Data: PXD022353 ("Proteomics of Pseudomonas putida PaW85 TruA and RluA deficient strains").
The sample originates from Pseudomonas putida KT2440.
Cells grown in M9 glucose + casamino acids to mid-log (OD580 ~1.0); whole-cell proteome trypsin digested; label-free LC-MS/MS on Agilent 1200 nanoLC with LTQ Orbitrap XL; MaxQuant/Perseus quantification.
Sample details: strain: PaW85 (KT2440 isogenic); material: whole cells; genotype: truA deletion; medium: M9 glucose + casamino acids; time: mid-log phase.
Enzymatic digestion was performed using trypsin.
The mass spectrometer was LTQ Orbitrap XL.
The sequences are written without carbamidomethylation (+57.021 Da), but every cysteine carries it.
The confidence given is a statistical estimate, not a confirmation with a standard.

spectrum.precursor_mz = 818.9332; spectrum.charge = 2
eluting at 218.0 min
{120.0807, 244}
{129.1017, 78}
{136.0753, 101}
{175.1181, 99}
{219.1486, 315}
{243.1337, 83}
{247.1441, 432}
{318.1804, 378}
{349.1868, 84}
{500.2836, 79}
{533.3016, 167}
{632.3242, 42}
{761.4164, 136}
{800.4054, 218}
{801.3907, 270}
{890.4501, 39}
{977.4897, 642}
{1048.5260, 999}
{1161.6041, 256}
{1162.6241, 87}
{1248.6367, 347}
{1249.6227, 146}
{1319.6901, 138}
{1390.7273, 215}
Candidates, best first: {"VFAASIASELDALSSR": "99%"}
Modifications: none | Formula: C71H117N19O25 | Mass error: +3.1 ppm | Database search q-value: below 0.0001 | Protein's organism: Pseudomonas putida | Measured neutral mass: 1635.852 Da | Residues the ladder does not order: V1-F2, L10-D11, A12-L13
Marked peaks:
175.1181  y1
349.1868  y3
533.3016  y5
761.4164  y7
890.4501  y8
977.4897  y9
1048.5260  y10
1161.6041  y11
1248.6367  y12
1319.6901  y13
1390.7273  y14
247.1441  b2
318.1804  b3
219.1486  a2
243.1337  int EL
120.0807  imm F